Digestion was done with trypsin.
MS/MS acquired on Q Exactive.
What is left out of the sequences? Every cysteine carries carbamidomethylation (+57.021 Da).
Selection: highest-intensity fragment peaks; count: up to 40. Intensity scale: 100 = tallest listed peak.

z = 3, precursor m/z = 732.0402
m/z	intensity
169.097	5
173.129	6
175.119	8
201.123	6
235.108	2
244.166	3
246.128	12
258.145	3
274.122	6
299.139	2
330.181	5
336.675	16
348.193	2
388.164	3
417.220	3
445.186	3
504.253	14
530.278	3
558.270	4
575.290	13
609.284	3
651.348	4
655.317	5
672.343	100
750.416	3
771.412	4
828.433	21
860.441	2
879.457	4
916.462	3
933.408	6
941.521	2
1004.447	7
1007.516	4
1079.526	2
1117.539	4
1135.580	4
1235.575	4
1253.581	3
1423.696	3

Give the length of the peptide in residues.
21 amino acid residues.

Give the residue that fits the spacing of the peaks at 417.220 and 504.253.
That is a gap of 87.033, so it matches serine (S) (residue mass 87.032).

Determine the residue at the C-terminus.
Arginine, written R.

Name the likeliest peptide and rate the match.
- CLNGLKETYSSLGVPASGNAR - 99%

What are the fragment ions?
m/z 672.343: y7
m/z 828.433: y9
m/z 336.675: y7²⁺
m/z 504.253: y5
m/z 575.290: y6
m/z 246.128: a2
m/z 175.119: y1
m/z 201.123: internal SL
m/z 173.129: internal SL-CO
m/z 274.122: b2
m/z 655.317: y7-NH3
m/z 169.097: internal PA
m/z 771.412: y8
m/z 558.270: b5
m/z 1235.575: b11-H2O
m/z 417.220: y4
m/z 388.164: b3
m/z 1423.696: b13
m/z 916.462: b8
m/z 1253.581: b11
m/z 258.145: internal KE
m/z 445.186: b4
m/z 530.278: a5
m/z 1079.526: b9
m/z 941.521: y10

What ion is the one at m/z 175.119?
m/z 175.119 corresponds to y1, i.e. the last residue (R), charge 1+.

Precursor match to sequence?
By calculation the m/z is 732.0355, which means an error of +6.4 ppm.